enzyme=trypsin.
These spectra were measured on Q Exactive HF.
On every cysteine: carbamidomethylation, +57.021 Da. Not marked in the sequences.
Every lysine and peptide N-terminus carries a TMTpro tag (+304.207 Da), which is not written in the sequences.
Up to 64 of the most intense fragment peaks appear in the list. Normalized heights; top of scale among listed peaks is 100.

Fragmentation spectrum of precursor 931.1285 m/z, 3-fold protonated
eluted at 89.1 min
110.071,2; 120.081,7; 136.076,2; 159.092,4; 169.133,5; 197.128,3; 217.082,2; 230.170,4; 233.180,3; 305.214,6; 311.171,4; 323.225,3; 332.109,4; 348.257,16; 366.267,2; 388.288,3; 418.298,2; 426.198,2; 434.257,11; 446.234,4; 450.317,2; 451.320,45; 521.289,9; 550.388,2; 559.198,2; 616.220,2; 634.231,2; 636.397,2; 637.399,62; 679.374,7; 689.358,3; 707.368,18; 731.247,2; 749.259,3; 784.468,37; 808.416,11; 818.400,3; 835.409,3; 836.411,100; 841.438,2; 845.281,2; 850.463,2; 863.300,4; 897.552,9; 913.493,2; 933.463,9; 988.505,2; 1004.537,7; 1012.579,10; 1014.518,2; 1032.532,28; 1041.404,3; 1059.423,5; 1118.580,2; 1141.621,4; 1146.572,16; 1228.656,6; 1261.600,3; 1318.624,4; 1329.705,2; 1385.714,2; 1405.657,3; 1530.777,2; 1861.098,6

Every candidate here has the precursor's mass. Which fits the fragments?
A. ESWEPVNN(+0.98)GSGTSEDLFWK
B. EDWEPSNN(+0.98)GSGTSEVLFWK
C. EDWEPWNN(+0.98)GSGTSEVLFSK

Result: A, ESWEPVNN(+0.98)GSGTSEDLFWK.

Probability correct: 0.99
Ions assigned:
120.081 immonium F
159.092 immonium W
169.133 internal PV-CO
197.128 internal PV
217.082 internal SE
305.214 tag ion
311.171 internal PVN
332.109 internal SED
426.198 internal PVNN(+0.98)
434.257 b1
451.320 y1
521.289 b2
637.399 y2
679.374 a3
689.358 b3-H2O
707.368 b3
784.468 y3
808.416 a4
818.400 b4-H2O
836.411 b4
897.552 y4
933.463 b5
1004.537 a6
1012.579 y5
1014.518 b6-H2O
1032.532 b6
1118.580 a7
1141.621 y6
1146.572 b7
1228.656 y7
1261.600 b8
1318.624 b9
1329.705 y8
1405.657 b10
1530.777 y11